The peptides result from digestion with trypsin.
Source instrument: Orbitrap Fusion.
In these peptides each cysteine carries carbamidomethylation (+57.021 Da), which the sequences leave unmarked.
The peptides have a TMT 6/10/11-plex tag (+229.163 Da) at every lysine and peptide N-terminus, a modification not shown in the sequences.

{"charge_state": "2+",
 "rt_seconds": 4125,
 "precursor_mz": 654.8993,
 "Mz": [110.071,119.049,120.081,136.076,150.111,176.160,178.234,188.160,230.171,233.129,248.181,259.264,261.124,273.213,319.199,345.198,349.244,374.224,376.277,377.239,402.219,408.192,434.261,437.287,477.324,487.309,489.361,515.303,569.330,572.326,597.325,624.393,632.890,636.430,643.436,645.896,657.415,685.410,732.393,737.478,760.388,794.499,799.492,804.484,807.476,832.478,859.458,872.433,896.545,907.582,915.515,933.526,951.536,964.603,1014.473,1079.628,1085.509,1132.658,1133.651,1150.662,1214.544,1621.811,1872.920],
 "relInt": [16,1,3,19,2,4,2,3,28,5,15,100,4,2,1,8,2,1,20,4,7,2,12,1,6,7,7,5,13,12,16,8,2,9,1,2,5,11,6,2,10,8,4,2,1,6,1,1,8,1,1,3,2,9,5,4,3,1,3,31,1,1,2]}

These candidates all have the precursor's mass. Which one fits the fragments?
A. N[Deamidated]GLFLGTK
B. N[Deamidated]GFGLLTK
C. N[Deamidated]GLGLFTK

Which one? C, N[Deamidated]GLGLFTK. How many b and y ions match? 10 for A, 8 for B and 14 for C.

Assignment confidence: 0.99
Fragment ions: 120.08 is F immonium, 230.17 is cleaved tag, 345.20 is b1, 374.22 is a2, 376.28 is y1, 402.22 is b2, 477.32 is y2, 487.31 is a3, 515.30 is b3, 572.33 is b4, 624.39 is y3, 645.90 is p-H2O++, 657.42 is a5, 685.41 is b5, 737.48 is y4, 794.50 is y5, 804.48 is a6, 832.48 is b6, 907.58 is y6, 915.52 is b7-H2O, 933.53 is b7, 964.60 is y7